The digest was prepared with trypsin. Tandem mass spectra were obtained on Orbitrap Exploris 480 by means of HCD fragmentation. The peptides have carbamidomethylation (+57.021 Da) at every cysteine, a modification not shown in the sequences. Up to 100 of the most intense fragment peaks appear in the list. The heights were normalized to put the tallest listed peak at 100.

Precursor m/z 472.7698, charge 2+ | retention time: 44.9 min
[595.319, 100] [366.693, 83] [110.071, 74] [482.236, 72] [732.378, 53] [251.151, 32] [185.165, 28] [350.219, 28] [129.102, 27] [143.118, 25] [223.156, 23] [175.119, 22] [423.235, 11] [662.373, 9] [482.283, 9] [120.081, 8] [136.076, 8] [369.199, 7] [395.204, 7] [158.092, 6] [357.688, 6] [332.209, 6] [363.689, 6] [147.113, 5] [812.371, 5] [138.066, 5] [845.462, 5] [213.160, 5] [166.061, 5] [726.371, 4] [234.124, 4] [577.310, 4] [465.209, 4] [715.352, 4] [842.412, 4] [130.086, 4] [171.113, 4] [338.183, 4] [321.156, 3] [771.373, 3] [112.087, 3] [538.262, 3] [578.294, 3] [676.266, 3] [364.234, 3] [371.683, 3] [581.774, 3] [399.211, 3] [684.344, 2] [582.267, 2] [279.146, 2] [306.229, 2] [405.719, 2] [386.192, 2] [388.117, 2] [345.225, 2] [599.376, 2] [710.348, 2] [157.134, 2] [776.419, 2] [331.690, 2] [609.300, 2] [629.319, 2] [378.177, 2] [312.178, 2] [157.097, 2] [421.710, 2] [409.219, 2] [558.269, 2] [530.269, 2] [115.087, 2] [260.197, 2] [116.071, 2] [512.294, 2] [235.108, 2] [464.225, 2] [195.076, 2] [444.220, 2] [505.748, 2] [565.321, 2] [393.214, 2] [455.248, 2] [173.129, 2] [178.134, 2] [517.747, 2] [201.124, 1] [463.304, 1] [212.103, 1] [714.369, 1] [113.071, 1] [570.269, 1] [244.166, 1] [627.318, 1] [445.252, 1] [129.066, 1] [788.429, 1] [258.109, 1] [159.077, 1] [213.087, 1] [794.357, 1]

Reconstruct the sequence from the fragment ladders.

The precursor at m/z 472.7698 with charge 2+ has a neutral mass of 943.525 Da.

y ions, from the C-terminus, starting at water plus a proton (19.018):
y1 175.119: +156.101 = R
y2 338.183: +163.064 = Y
y3 395.204: +57.021 = G
y4 482.236: +87.032 = S
y5 595.319: +113.083 = L/I
y6 732.378: +137.059 = H
y7 845.462: +113.084 = L/I
From the last y ion up to MH+: 99.07 = V

b series (read from the N-terminus; start 1.007, a proton):
b2 213.160: +212.153 = possibly L/I + V (order not shown)
b3 350.219: +137.059 = H
b4 463.304: +113.085 = L/I

The assignment is VLHLSGYR, and calculation gives its mass as 943.524 Da. The masses do not tell L from I, so that choice is not read from the ladders.

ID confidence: 0.99
Annotated peaks: 175.119 is y1 +R; 338.183 is y2 +Y; 395.204 is y3 +G; 482.236 is y4 +S; 595.319 is y5 +L; 732.378 is y6 +H; 366.693 is y6²⁺; 845.462 is y7 +L; 423.235 is y7²⁺; 213.160 is b2 +VL; 350.219 is b3 +H; 463.304 is b4 +L; 158.092 is y1-NH3; 321.156 is y2-NH3; 378.177 is y3-NH3; 464.225 is y4-H2O; 465.209 is y4-NH3; 577.310 is y5-H2O; 578.294 is y5-NH3; 714.369 is y6-H2O; 715.352 is y6-NH3; 357.688 is y6-H2O²⁺; 332.209 is b3-H2O; 185.165 is a2; 173.129 is internal LS-CO; 201.124 is internal LS; 223.156 is internal LH-CO; 251.151 is internal LH; 364.234 is internal LHL; 110.071 is H immonium; 112.087 is R-NH3 immonium; 136.076 is Y immonium
Likely co-fragmented peptide: GLQEM[Oxidation]NPM[Oxidation]LGHR [z=3] - 171.113 is b2; 312.178 is y2; 369.199 is y3; 482.283 is y4; 629.319 is y5; 726.371 is y6